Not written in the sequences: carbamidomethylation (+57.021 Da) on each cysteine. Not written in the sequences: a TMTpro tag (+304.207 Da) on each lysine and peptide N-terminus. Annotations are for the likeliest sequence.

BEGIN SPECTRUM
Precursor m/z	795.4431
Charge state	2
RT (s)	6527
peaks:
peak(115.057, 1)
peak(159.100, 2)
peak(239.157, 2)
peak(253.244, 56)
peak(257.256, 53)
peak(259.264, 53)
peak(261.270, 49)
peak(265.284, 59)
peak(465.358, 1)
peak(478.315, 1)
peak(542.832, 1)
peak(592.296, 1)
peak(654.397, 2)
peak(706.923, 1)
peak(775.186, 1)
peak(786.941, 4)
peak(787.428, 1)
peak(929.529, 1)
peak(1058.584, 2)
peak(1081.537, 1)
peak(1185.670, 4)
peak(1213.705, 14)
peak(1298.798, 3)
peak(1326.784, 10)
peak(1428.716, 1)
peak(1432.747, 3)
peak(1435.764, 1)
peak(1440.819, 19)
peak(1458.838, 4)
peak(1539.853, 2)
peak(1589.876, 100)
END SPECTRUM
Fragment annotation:
542.832 b4++
1213.705 b5 +E
1326.784 b6 +L
1440.819 b7 +N
1298.798 a6
786.941 parent-NH3++
1589.876 parent
Best match: AKFEELNM, favoured, 75%
Neutral mass: 1588.872 Da

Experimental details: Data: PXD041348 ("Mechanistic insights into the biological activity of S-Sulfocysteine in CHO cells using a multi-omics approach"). Species sampled: Cricetulus griseus. Experimental condition: run type: fraction series; strain: CHO-K1 GS; material: cells; extract: tryptic peptides, high pH reversed-phase fraction; fraction: fraction 3. The enzyme used for digestion was trypsin. Instrument used: timsTOF Pro.